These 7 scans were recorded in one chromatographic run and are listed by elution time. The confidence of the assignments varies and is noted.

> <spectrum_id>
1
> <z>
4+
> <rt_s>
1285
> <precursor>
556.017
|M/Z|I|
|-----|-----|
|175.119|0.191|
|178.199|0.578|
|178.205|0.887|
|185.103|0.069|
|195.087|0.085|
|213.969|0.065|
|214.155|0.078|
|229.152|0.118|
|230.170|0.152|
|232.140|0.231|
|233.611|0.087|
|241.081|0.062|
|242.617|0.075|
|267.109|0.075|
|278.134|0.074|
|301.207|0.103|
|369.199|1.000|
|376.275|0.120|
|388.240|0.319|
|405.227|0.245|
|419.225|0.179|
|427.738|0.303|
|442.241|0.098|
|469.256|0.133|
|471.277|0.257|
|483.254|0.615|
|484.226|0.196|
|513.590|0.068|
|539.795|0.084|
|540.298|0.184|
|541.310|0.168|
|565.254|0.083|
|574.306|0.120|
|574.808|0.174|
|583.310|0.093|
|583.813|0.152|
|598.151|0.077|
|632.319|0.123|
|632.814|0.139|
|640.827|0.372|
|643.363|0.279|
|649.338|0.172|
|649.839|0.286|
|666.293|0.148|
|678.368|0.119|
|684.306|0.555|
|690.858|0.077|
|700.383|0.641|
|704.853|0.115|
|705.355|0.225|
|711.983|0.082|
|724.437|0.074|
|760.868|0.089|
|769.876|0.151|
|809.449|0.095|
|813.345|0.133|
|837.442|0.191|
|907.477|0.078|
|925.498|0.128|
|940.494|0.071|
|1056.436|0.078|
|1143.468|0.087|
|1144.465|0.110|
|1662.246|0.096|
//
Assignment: [TMT6plex]-ASPASGHQLSDQEEADHGR
ID confidence: confident
Assignments:
369.20	y3
700.38	b6
483.25	b8^2
684.31	y6
640.83	b11^2
388.24	b2
643.36	b5
232.14	y2
484.23	y4
175.12	y1
837.44	b7
419.23	b7^2
230.17	tag ion
666.29	y6-H2O
813.35	y7
574.31	b10-H2O^2
704.85	b12^2
1144.47	y10 iso1
301.21	b1
809.45	a7
583.31	b10^2
760.87	b13-NH3^2
233.61	y4-H2O^2
1143.47	y10
195.09	int. GH
539.80	b9^2
1056.44	y9
242.62	y4^2
278.13	y5^2
185.10	y3^2

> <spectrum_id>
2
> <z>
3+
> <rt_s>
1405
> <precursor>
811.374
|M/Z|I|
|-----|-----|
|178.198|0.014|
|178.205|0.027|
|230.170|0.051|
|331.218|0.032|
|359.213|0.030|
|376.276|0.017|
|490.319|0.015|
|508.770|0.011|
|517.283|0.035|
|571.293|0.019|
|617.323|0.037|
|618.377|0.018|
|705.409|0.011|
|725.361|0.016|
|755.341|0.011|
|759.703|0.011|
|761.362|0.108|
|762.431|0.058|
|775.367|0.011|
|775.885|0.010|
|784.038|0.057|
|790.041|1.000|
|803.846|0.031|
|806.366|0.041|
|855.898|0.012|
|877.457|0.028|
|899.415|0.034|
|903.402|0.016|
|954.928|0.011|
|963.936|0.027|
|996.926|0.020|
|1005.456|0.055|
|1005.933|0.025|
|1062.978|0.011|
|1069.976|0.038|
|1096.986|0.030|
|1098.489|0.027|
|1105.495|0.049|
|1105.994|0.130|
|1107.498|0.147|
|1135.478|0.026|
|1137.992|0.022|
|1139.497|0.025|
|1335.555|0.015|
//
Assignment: [TMT6plex]-EM[Oxidation]ESC[Carbamidomethyl]TSEAERDGSGANK[TMT6plex]
ID confidence: confident
Assignments:
790.04	p-CH4SO^3
762.43	y6
230.17	tag ion
617.32	y10^2
517.28	y8^2
899.42	y15^2
331.22	a1
359.21	b1
877.46	y7
963.94	y16^2
1135.48	b8-CH4SO
571.29	b3-CH4SO
618.38	y4
376.28	y1
725.36	y12^2
1335.56	b10-CH4SO
490.32	y2
855.90	y14^2
705.41	y5
508.77	y8-NH3^2
954.93	y16-H2O^2
775.89	y13^2

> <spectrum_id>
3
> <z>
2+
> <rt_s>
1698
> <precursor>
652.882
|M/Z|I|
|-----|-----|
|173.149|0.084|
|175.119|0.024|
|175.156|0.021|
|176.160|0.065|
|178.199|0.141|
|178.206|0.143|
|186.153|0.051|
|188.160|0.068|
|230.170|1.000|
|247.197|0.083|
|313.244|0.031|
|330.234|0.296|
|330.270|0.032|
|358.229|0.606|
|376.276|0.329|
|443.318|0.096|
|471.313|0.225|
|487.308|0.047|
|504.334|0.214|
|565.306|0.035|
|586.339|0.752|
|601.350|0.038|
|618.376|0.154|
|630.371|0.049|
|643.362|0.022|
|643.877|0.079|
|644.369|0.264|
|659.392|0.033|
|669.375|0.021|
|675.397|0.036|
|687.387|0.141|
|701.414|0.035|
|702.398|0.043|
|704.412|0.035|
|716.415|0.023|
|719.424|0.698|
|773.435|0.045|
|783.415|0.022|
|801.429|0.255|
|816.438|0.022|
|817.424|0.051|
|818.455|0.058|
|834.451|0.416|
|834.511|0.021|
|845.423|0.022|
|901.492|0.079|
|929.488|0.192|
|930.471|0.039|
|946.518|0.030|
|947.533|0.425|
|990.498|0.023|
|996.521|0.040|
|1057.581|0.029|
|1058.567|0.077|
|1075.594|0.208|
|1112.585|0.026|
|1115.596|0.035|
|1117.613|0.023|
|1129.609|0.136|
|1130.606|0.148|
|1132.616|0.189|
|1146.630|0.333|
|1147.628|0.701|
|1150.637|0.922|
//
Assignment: [TMT6plex]-QIDTNQK[TMT6plex]
ID confidence: confident
Assignments:
230.17	tag ion
586.34	b3
719.42	y4
358.23	b1
947.53	y6
834.45	y5
376.28	y1
330.23	a1
644.37	p-NH3^2
801.43	b5
471.31	b2
504.33	y2
929.49	b6
618.38	y3
687.39	b4
443.32	a2
643.88	p-H2O^2
901.49	a6
817.42	y5-NH3
487.31	y2-NH3
773.44	a5
702.40	y4-NH3
601.35	y3-NH3
701.41	y4-H2O
659.39	a4
783.42	b5-H2O
816.44	y5-H2O
669.38	b4-H2O

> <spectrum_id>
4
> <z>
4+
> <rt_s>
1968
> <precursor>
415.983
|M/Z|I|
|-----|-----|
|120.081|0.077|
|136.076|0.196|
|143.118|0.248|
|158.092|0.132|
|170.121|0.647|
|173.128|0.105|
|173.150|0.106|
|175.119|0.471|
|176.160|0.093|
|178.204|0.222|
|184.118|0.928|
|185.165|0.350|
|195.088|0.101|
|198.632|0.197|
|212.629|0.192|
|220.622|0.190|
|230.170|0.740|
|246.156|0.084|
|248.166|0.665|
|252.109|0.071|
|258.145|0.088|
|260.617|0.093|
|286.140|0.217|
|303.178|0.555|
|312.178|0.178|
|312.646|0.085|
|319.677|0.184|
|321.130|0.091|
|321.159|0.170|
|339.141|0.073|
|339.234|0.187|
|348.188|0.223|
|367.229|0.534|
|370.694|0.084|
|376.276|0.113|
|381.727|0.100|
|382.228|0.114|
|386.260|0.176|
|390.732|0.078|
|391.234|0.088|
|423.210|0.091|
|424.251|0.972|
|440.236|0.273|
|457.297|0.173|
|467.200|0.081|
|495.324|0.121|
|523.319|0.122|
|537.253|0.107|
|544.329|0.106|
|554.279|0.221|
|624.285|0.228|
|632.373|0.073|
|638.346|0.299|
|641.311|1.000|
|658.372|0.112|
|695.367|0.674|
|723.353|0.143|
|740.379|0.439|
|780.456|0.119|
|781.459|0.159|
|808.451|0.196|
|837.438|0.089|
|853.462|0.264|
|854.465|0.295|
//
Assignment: [TMT6plex]-HGVDGILVSNHGAR
ID confidence: confident
Assignments:
641.31	y6
424.25	b2
184.12	b1^2
230.17	tag ion
695.37	b5
303.18	y3
367.23	b1
175.12	y1
740.38	y7
638.35	b4
440.24	y4
853.46	y8
624.29	y6-NH3
348.19	b5^2
554.28	y5
286.14	int. DGI
808.45	b6
212.63	b2^2
220.62	y4^2
339.23	a1
319.68	b4^2
321.16	y6^2
723.35	y7-NH3
158.09	y1-NH3
523.32	b3
495.32	a3
780.46	a6
537.25	y5-NH3
195.09	int. HG
321.13	int. SNH-H2O
423.21	y4-NH3
312.65	y6-NH3^2
246.16	y2
370.69	y7^2
339.14	int. SNH
252.11	int. NH

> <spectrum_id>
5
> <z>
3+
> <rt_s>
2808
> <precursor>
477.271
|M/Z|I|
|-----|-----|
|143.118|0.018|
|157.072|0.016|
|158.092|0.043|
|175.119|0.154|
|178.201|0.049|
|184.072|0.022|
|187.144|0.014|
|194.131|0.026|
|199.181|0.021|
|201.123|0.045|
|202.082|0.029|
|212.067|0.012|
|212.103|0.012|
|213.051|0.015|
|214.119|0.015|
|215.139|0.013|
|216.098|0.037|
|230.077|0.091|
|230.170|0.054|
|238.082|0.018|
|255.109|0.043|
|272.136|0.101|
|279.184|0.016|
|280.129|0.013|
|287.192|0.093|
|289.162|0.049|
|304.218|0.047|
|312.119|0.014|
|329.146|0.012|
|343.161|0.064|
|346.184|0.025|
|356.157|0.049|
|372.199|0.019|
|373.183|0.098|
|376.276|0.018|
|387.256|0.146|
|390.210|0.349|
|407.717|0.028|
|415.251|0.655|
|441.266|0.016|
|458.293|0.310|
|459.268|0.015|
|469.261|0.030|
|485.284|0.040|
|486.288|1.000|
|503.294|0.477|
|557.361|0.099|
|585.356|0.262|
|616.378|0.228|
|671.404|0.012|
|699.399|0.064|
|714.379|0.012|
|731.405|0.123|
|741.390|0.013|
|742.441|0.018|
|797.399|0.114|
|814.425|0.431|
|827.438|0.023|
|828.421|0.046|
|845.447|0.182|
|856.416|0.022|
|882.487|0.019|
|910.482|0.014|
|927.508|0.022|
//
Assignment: [TMT6plex]-GQAVNDLITNR
ID confidence: confident
Assignments:
486.29	b3
415.25	b2
503.29	y4
814.43	b6
390.21	y3
458.29	a3
585.36	b4
616.38	y5
845.45	y7
175.12	y1
387.26	a2
731.41	y6
797.40	b6-NH3
272.14	y2-NH3
557.36	a4
373.18	y3-NH3
287.19	b1
230.08	int. ND
699.40	b5
343.16	int. NDL
230.17	tag ion
289.16	y2
828.42	y7-NH3
158.09	y1-NH3
485.28	y4-H2O
216.10	int. TN
469.26	b3-NH3
202.08	int. ND-CO
827.44	y7-H2O
927.51	b7
372.20	y3-H2O
214.12	int. VN
187.14	int. IT-CO
910.48	b7-NH3
215.14	int. IT
714.38	y6-NH3
671.40	a5
329.15	int. VND

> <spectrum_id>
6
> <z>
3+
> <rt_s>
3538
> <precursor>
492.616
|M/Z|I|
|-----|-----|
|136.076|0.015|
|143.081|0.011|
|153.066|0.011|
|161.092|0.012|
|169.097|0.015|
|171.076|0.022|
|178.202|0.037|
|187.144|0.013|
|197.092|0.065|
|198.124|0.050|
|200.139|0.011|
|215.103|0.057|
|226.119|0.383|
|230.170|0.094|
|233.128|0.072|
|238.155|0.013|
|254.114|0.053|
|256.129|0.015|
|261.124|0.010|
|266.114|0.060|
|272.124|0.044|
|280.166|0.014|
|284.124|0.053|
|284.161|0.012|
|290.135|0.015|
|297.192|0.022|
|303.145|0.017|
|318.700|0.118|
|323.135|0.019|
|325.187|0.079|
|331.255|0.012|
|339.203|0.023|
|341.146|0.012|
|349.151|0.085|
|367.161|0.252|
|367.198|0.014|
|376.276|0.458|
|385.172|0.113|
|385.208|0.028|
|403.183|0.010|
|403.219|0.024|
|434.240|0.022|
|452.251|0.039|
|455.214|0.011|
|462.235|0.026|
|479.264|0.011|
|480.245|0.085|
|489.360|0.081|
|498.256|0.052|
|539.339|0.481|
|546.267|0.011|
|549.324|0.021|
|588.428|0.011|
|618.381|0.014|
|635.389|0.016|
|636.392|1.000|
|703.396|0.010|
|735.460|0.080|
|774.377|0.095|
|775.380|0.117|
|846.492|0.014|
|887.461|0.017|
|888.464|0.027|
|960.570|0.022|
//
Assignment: [Acetyl]-ATSTLPQVPYK[TMT6plex]
ID confidence: confident
Assignments:
636.39	y3
539.34	y2
376.28	y1
226.12	int. PQ
318.70	y3^2
385.17	b4-H2O
230.17	tag ion
735.46	y4
325.19	int. PQV
233.13	int. PY-CO
197.09	b2-H2O
215.10	b2
284.12	b3-H2O
498.26	b5-H2O
198.12	int. PQ-CO
272.12	int. TST-H2O
403.22	int. TSTL
339.20	int. LPQ
960.57	y6
290.14	int. TST
136.08	imm. Y
846.49	y5-NH3
618.38	y3-H2O
403.18	b4
261.12	int. PY

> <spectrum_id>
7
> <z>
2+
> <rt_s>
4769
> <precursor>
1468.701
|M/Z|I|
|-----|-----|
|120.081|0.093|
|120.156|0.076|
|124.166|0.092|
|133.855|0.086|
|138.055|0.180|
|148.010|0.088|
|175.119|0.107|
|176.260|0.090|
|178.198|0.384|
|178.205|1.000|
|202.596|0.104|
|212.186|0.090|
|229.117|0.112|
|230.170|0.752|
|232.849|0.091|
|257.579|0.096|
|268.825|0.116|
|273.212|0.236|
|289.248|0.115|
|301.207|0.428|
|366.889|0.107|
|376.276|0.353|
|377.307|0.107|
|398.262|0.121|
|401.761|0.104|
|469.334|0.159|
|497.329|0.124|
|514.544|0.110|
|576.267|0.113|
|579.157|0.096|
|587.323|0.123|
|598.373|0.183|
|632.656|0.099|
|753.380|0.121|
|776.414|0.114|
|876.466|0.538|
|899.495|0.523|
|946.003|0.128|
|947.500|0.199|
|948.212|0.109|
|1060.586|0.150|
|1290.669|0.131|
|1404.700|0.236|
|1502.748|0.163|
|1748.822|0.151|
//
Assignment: [TMT6plex]-APVTYDALMDM[Oxidation]EYLDM[Oxidation]VVNESLR
ID confidence: doubtful
Other candidates: [TMT6plex]-APVTYDALM[Oxidation]DMEYLDM[Oxidation]VVNESLR, doubtful; [TMT6plex]-APVTYDALM[Oxidation]DM[Oxidation]EYLDMVVNESLR, doubtful
The peaks do not settle the modification site.
Assignments, assuming the first:
230.17	tag ion
876.47	b6
899.50	y8-CH4SO
301.21	b1
273.21	a1
947.50	b7
598.37	b4
469.33	a3
1060.59	b8
1290.67	y11-CH4SO
497.33	b3
398.26	b2
576.27	int. PVTYD
175.12	y1

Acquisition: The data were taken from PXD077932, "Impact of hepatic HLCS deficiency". The biological material was derived from Mus musculus. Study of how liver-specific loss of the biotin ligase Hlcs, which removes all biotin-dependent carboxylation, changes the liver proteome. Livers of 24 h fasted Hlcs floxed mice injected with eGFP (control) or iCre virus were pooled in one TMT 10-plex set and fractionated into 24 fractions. Liver lysed in 8 M urea/TEAB, digested with LysC and trypsin, TMT 10-plex labelled, basic pH reverse-phase fractionation into 24 fractions, each run 2 h on Easy nLC 1200 with Orbitrap Fusion Lumos, HCD MS2. The peptides come from proteins digested with trypsin. Fragmentation: HCD; instrument: Orbitrap Fusion Lumos.